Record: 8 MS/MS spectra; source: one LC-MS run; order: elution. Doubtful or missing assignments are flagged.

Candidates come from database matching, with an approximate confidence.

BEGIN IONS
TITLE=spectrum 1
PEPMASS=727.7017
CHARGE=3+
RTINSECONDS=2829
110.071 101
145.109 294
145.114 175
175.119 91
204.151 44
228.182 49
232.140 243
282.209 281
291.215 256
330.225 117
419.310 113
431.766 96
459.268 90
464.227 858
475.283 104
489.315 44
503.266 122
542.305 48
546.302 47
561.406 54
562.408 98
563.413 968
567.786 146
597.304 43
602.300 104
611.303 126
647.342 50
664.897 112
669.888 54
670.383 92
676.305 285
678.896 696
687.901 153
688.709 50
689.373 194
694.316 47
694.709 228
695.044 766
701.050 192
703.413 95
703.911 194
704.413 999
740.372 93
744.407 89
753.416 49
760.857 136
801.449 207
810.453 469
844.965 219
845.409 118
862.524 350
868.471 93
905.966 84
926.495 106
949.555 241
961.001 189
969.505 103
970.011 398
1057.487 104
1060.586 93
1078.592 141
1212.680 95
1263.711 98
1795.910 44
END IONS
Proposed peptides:
* [+144.1021]-SYS[+79.9663]PDGK[+144.1021]ESPSDK[+144.1021]K[+144.1021] | secure
PTMs: an iTRAQ 4-plex tag on the N-terminus, phosphorylation on S3, an iTRAQ 4-plex tag on K7, an iTRAQ 4-plex tag on K13 and an iTRAQ 4-plex tag on K14
Formula: C80[13C]12H150N21[15N]4O33P
Theoretical neutral mass: 2180.0849 Da
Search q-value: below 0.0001
Ion assignments:
m/z 291.215: y1
m/z 563.413: y2
m/z 282.209: y2²⁺
m/z 862.524: y5
m/z 431.766: y5²⁺
m/z 949.555: y6
m/z 475.283: y6²⁺
m/z 1078.592: y7
m/z 704.413: y9²⁺
m/z 810.453: y11²⁺
m/z 232.140: b1
m/z 1060.586: y7-H2O
m/z 753.416: y10-NH3²⁺
m/z 801.449: y11-H2O²⁺
m/z 844.965: y12-H3PO4²⁺
m/z 926.495: y13-H3PO4²⁺
m/z 464.227: b3-H3PO4
m/z 676.305: b5-H3PO4
m/z 503.266: b7-H3PO4²⁺
m/z 567.786: b8-H3PO4²⁺
m/z 611.303: b9-H3PO4²⁺
m/z 760.857: b12-H3PO4²⁺
m/z 695.044: parent-H3PO4³⁺
m/z 330.225: internal GK[+144.1021]
m/z 459.268: internal GK[+144.1021]E
m/z 542.305: internal PDGK[+144.1021]
m/z 546.302: internal GK[+144.1021]ES
m/z 145.109: intact tag

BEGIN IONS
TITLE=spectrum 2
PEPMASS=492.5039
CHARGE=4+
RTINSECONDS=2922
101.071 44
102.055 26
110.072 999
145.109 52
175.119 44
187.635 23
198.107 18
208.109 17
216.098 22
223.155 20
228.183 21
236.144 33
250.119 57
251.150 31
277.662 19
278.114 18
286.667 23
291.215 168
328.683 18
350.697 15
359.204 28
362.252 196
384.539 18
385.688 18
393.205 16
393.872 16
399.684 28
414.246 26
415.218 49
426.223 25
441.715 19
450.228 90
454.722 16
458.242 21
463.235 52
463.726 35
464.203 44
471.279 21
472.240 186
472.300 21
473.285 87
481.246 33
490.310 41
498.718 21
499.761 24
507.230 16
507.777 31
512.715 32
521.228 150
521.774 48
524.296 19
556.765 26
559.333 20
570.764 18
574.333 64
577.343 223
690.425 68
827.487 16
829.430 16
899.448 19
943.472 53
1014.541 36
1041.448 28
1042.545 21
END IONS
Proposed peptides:
* [+144.1021]-RTS[+79.9663]TQENVHLSQAK[+144.1021] | favoured
* [+144.1021]-RT[+79.9663]STQENVHLSQAK[+144.1021] | outside chance
The peaks do not settle the modification site.
Ion assignments, taking the likeliest candidate:
m/z 291.215: y1
m/z 362.252: y2
m/z 490.310: y3
m/z 577.343: y4
m/z 690.425: y5
m/z 827.487: y6
m/z 414.246: y6²⁺
m/z 399.684: b5²⁺
m/z 464.203: b6²⁺
m/z 1041.448: b7
m/z 521.228: b7²⁺
m/z 570.764: b8²⁺
m/z 472.300: y3-H2O
m/z 473.285: y3-NH3
m/z 559.333: y4-H2O
m/z 471.279: b3-H3PO4
m/z 236.144: b3-H3PO4²⁺
m/z 286.667: b4-H3PO4²⁺
m/z 350.697: b5-H3PO4²⁺
m/z 829.430: b6-H3PO4
m/z 415.218: b6-H3PO4²⁺
m/z 943.472: b7-H3PO4
m/z 472.240: b7-H3PO4²⁺
m/z 512.715: b7-NH3²⁺
m/z 1042.545: b8-H3PO4
m/z 521.774: b8-H3PO4²⁺
m/z 216.098: internal SQ
m/z 223.155: internal HL-CO
m/z 251.150: internal HL
m/z 101.071: Q immonium
m/z 102.055: E immonium
m/z 110.072: H immonium
m/z 145.109: intact tag

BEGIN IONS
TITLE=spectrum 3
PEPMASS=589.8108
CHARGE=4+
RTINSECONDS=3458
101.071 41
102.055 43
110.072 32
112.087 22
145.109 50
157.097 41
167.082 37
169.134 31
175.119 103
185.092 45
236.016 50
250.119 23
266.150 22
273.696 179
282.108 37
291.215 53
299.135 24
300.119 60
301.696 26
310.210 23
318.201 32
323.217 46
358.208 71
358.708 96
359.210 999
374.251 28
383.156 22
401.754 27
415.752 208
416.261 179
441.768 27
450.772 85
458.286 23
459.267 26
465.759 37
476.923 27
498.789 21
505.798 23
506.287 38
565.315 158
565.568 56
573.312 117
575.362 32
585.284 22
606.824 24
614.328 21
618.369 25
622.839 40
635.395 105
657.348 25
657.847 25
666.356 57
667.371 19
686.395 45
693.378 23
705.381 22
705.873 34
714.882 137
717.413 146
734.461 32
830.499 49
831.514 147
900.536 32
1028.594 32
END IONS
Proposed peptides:
* [+144.1021]-NAK[+144.1021]DIPSDTQS[+79.9663]PVSTK[+144.1021]R | secure
PTMs: an iTRAQ 4-plex tag on the N-terminus, an iTRAQ 4-plex tag on K3, phosphorylation on S11 and an iTRAQ 4-plex tag on K16
Formula: C88[13C]9H167N27[15N]3O35P
Theoretical neutral mass: 2355.2161 Da
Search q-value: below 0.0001
Ion assignments:
m/z 175.119: y1
m/z 635.395: y4
m/z 318.201: y4²⁺
m/z 734.461: y5
m/z 831.514: y6
m/z 416.261: y6²⁺
m/z 301.696: b3²⁺
m/z 717.413: b4
m/z 359.210: b4²⁺
m/z 830.499: b5
m/z 415.752: b5²⁺
m/z 618.369: y4-NH3
m/z 900.536: y7-H3PO4
m/z 450.772: y7-H3PO4²⁺
m/z 1028.594: y8-H3PO4
m/z 622.839: y10-H3PO4²⁺
m/z 666.356: y11-H3PO4²⁺
m/z 714.882: y12-H3PO4²⁺
m/z 498.789: b7-H2O²⁺
m/z 606.824: b9-H2O²⁺
m/z 157.097: internal PS-CO
m/z 167.082: internal PS-H2O
m/z 185.092: internal PS
m/z 282.108: internal PSD-H2O
m/z 300.119: internal PSD
m/z 374.251: internal TK[+144.1021]
m/z 459.267: internal AK[+144.1021]D
m/z 101.071: Q immonium
m/z 112.087: R-NH3 immonium
m/z 145.109: intact tag

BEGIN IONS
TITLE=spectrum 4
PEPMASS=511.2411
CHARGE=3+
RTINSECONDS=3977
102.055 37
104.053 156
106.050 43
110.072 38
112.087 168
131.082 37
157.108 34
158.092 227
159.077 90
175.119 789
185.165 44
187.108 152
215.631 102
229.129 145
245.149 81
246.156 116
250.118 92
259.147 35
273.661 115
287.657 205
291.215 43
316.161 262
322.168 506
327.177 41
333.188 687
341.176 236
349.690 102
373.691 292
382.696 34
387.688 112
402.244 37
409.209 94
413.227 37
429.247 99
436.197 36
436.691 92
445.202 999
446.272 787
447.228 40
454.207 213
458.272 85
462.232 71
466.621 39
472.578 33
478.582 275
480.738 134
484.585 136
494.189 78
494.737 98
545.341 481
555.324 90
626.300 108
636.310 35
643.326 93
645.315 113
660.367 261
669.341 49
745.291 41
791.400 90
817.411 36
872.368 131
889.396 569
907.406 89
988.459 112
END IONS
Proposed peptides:
* [+144.1021]-ERSGS[+79.9663]MDVISAR | secure
PTMs: an iTRAQ 4-plex tag on the N-terminus and phosphorylation on S5
Formula: C55[13C]3H103N19[15N]O24PS
Theoretical neutral mass: 1530.6983 Da
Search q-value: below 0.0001
Ion assignments:
m/z 175.119: y1
m/z 246.156: y2
m/z 333.188: y3
m/z 446.272: y4
m/z 545.341: y5
m/z 660.367: y6
m/z 215.631: b2²⁺
m/z 259.147: b3²⁺
m/z 287.657: b4²⁺
m/z 494.189: b7²⁺
m/z 157.108: y1-H2O
m/z 158.092: y1-NH3
m/z 229.129: y2-NH3
m/z 316.161: y3-NH3
m/z 429.247: y4-NH3
m/z 413.227: b2-NH3
m/z 643.326: b5-H3PO4
m/z 322.168: b5-H3PO4²⁺
m/z 387.688: b6-H3PO4²⁺
m/z 889.396: b7-H3PO4
m/z 445.202: b7-H3PO4²⁺
m/z 988.459: b8-H3PO4
m/z 494.737: b8-H3PO4²⁺
m/z 478.582: parent-H3PO4³⁺
m/z 131.082: internal SA-CO
m/z 159.077: internal SA
m/z 102.055: E immonium
m/z 104.053: M immonium
m/z 112.087: R-NH3 immonium

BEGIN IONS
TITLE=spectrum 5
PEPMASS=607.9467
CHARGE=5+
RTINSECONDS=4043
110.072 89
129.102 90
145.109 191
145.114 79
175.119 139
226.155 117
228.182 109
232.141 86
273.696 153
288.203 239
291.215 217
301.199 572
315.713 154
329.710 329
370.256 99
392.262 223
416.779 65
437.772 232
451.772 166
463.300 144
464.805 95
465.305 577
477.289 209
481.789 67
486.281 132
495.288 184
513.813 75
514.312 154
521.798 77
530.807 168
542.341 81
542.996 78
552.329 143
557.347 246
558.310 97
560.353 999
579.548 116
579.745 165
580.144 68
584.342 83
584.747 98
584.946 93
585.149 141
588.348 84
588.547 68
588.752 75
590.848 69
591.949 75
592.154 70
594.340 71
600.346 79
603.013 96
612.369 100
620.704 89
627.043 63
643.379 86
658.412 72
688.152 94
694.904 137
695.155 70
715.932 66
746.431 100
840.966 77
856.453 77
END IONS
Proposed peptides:
* [+144.1021]-SGPK[+144.1021]PFSAPK[+144.1021]PQTS[+79.9663]PSPK[+144.1021]PATK[+144.1021] | uncertain
* [+144.1021]-SGPK[+144.1021]PFS[+79.9663]APK[+144.1021]PQTSPSPK[+144.1021]PATK[+144.1021] | outside chance
* [+144.1021]-SGPK[+144.1021]PFSAPK[+144.1021]PQT[+79.9663]SPSPK[+144.1021]PATK[+144.1021] | outside chance
* [+144.1021]-SGPK[+144.1021]PFSAPK[+144.1021]PQTSPS[+79.9663]PK[+144.1021]PATK[+144.1021] | outside chance
The peaks do not settle the modification site.
Ion assignments, taking the likeliest candidate:
m/z 291.215: y1
m/z 392.262: y2
m/z 463.300: y3
m/z 560.353: y4
m/z 416.779: y5²⁺
m/z 465.305: y6²⁺
m/z 557.347: y8²⁺
m/z 232.141: b1
m/z 658.412: b4
m/z 329.710: b4²⁺
m/z 451.772: b6²⁺
m/z 495.288: b7²⁺
m/z 530.807: b8²⁺
m/z 477.289: b10³⁺
m/z 552.329: b12³⁺
m/z 542.341: y4-H2O
m/z 486.281: b7-H2O²⁺
m/z 521.798: b8-H2O²⁺
m/z 588.348: parent-H3PO4⁵⁺
m/z 370.256: internal PK[+144.1021]
m/z 145.109: intact tag
m/z 588.547: parent-H3PO4⁵⁺+i
m/z 588.752: parent-H3PO4⁵⁺+2i

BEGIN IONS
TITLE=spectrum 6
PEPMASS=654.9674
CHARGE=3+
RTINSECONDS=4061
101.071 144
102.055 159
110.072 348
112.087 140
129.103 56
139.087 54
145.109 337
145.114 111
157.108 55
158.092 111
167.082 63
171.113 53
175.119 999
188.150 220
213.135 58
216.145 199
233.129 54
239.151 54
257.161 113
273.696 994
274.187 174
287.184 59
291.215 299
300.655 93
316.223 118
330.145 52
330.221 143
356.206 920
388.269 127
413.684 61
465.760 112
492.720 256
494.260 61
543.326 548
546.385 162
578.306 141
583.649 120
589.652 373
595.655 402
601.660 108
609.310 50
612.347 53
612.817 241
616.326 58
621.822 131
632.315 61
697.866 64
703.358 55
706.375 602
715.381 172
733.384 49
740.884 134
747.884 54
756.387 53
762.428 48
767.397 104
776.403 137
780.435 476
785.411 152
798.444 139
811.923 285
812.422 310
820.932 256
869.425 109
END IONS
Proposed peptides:
* [+144.1021]-AAS[+79.9663]PYSQRPAS[+79.9663]PTAVR | secure
PTMs: an iTRAQ 4-plex tag on the N-terminus, phosphorylation on S3 and phosphorylation on S11
Formula: C75[13C]3H129N24[15N]O30P2
Theoretical neutral mass: 1961.8883 Da
Ion assignments:
m/z 175.119: y1
m/z 274.187: y2
m/z 543.326: y5
m/z 216.145: b1
m/z 287.184: b2
m/z 157.108: y1-H2O
m/z 158.092: y1-NH3
m/z 257.161: y2-NH3
m/z 612.347: y6-H3PO4
m/z 780.435: y8-H3PO4
m/z 706.375: y13-H3PO4²⁺
m/z 356.206: b3-H3PO4
m/z 616.326: b5-H3PO4
m/z 703.358: b6-H3PO4
m/z 494.260: b8-H3PO4²⁺
m/z 578.306: b10-H3PO4²⁺
m/z 188.150: a1
m/z 632.315: internal PYSQR
m/z 101.071: Q immonium
m/z 112.087: R-NH3 immonium
m/z 145.109: intact tag

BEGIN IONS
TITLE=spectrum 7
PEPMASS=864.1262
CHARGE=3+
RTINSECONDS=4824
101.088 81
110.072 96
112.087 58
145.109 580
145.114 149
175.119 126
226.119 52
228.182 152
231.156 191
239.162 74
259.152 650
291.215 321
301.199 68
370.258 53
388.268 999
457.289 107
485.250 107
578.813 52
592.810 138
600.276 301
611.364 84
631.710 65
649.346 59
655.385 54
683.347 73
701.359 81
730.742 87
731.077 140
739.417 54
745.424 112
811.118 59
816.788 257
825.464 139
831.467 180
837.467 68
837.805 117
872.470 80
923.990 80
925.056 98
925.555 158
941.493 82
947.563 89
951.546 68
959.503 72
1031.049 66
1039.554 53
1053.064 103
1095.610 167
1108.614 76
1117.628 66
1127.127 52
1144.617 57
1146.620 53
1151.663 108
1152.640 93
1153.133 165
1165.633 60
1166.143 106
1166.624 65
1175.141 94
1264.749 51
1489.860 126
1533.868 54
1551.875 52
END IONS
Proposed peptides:
* [+144.1021]-NPEDK[+144.1021]SPQLSLSPRPTS[+79.9663]PK[+144.1021] | probable
PTMs: an iTRAQ 4-plex tag on the N-terminus, an iTRAQ 4-plex tag on K5, phosphorylation on S17 and an iTRAQ 4-plex tag on K19
Formula: C101[13C]9H185N29[15N]3O37P
Theoretical neutral mass: 2589.3529 Da
Ion assignments:
m/z 291.215: y1
m/z 388.268: y2
m/z 259.152: b1
m/z 485.250: b3
m/z 600.276: b4
m/z 872.470: b5
m/z 959.503: b6
m/z 592.810: b8²⁺
m/z 649.346: b9²⁺
m/z 370.258: y2-H2O
m/z 457.289: y3-H3PO4
m/z 655.385: y5-H3PO4
m/z 1117.628: y18-H3PO4²⁺
m/z 941.493: b6-H2O
m/z 1053.064: b17-H3PO4²⁺
m/z 231.156: a1
m/z 831.467: parent-H3PO4³⁺
m/z 226.119: internal PQ
m/z 701.359: internal PEDK[+144.1021]S
m/z 112.087: R-NH3 immonium
m/z 145.109: intact tag

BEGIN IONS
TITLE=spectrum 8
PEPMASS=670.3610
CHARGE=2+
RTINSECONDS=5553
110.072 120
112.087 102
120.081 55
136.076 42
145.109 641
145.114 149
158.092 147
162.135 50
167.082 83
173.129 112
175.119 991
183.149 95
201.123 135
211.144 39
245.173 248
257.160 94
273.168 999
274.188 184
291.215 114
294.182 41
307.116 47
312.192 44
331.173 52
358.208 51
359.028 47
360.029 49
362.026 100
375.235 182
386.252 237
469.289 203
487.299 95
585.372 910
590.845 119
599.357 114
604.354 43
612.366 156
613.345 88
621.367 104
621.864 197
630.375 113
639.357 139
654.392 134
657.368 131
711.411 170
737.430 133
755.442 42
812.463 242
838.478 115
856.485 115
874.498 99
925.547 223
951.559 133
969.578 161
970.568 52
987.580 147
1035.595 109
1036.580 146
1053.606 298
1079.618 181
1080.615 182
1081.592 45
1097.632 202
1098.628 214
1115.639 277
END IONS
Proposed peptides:
* [+144.1021]-QITTS[+79.9663]PITVR | secure
PTMs: an iTRAQ 4-plex tag on the N-terminus and phosphorylation on S5
Formula: C52[13C]3H99N15[15N]O20P
Theoretical neutral mass: 1338.7030 Da
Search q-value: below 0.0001
Ion assignments:
m/z 175.119: y1
m/z 274.188: y2
m/z 375.235: y3
m/z 585.372: y5
m/z 273.168: b1
m/z 386.252: b2
m/z 487.299: b3
m/z 158.092: y1-NH3
m/z 257.160: y2-NH3
m/z 358.208: y3-NH3
m/z 654.392: y6-H3PO4
m/z 755.442: y7-H3PO4
m/z 856.485: y8-H3PO4
m/z 969.578: y9-H3PO4
m/z 469.289: b3-H2O
m/z 657.368: b5-H3PO4
m/z 245.173: a1
m/z 621.367: parent-H3PO4²⁺
m/z 173.129: internal TV-CO
m/z 183.149: internal PI-CO
m/z 201.123: internal TV
m/z 211.144: internal PI
m/z 294.182: internal PIT-H2O
m/z 312.192: internal PIT
m/z 112.087: R-NH3 immonium
m/z 145.109: intact tag

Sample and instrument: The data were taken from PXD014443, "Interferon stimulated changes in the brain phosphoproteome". Taxon: Mus musculus. Conditions of this sample: material: primary astrocytes; extract: singly phosphorylated peptides; fraction: 2. Cleaved with trypsin. MS instrument: Q Exactive.